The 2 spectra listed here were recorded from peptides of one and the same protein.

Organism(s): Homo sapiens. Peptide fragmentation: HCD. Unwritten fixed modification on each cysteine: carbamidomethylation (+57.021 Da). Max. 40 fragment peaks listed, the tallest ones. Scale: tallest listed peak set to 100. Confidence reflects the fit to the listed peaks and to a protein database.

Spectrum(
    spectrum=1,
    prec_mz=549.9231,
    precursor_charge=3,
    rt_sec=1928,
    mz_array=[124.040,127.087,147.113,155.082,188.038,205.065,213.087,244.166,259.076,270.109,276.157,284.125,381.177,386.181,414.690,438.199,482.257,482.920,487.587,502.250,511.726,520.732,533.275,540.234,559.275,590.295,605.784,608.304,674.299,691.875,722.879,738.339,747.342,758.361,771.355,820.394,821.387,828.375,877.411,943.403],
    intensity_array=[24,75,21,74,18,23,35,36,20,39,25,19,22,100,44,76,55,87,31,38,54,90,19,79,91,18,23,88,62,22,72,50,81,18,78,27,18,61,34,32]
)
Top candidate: GPPGELGPDGPDGPEEK [firm, 99%]
Ions assigned: y7++ (386.181); y5 (559.275); y10++ (520.732); b7 (608.304); y15++ (747.342); y11-H2O++ (540.234); y7 (771.355); b5 (438.199); a2 (127.087); b2 (155.082); y6 (674.299); y8 (828.375); y10-H2O++ (511.726); y15-H2O++ (738.339); y8++ (414.690); internal GPD (270.109); y4 (502.250); internal PD (213.087); b10 (877.411); y9 (943.403); b9 (820.394); y2 (276.157); y12++ (605.784); internal PPGE (381.177); y1 (147.113); b6-H2O (533.275); internal PGE (284.125); b7-H2O (590.295)

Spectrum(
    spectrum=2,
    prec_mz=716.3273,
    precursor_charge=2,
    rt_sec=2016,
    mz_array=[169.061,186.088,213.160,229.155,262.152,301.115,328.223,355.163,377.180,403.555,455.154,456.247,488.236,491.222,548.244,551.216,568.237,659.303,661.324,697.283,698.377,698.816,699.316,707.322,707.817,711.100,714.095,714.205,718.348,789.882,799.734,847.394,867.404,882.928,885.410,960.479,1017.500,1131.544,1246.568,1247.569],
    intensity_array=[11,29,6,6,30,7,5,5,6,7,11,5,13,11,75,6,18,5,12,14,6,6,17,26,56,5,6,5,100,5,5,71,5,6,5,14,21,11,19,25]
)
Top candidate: GQDNGLEGLGNDSR [firm, 99%]
Ions assigned: y7 (718.348); y5 (548.244); y8 (847.394); p-NH3++ (707.817); y2 (262.152); b2 (186.088); p-H2O++ (707.322); y12 isotope (1247.569); y10 (1017.500); y12 (1246.568); b6-NH3 (568.237); y9 (960.479); b7-NH3 (697.283); y6 (661.324); y4 (491.222); b5-NH3 (455.154); b2-NH3 (169.061); y11 (1131.544); b3 (301.115); y3 (377.180)

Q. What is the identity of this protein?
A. U1 small nuclear ribonucleoprotein 70 kDa (SNRNP70, P08621).

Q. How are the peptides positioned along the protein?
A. GPPGELGPDGPDGPEEK (330-346), GQDNGLEGLGNDSR (398-411).

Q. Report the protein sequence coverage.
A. Together they cover 31 out of 437 residues (7%).